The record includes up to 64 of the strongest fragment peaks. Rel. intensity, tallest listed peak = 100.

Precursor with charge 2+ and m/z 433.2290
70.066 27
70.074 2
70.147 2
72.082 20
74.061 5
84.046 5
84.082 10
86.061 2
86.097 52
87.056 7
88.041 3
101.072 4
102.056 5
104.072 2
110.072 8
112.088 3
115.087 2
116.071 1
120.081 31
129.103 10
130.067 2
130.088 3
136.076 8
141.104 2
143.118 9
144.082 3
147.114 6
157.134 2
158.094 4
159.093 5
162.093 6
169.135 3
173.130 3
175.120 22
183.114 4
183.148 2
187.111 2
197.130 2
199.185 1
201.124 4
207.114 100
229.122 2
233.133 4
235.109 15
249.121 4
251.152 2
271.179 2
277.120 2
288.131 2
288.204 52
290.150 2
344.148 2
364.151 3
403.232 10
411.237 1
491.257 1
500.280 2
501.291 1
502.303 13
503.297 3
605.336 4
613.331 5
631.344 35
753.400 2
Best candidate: SFEVN(deam)LR, 99%
Modified residues: deamidation on N5
Share of listed intensity explained: 69%
Bonds covered: 5 of 6
Protein's organism: Homo sapiens
Neutral mass: 864.443 Da
Order not shown by the fragments: S1-F2
Peak assignments:
207.114	a2
288.204	y2
86.097	imm. L/I
631.344	y5
120.081	imm. F
175.120	y1
72.082	imm. V
235.109	b2
502.303	y4
403.232	y3
84.046	imm. E-H2O
613.331	y5-H2O
102.056	imm. E
201.124	int. EV-CO
158.094	y1-NH3
364.151	b3
112.088	imm. R-NH3
277.120	int. FE
271.179	y2-NH3
344.148	int. EVN(deam)
229.122	int. EV

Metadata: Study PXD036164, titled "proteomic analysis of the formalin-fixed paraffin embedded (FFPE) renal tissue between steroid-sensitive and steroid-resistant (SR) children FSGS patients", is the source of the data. This one is from Homo sapiens. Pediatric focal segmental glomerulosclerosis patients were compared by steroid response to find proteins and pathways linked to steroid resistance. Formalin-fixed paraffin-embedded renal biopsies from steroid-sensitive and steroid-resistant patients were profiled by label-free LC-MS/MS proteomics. Conditions of this sample: material: kidney biopsy, formalin-fixed paraffin-embedded; clinical group: focal segmental glomerulosclerosis (children). The proteins were cleaved with trypsin. Acquired on Q Exactive HF with HCD.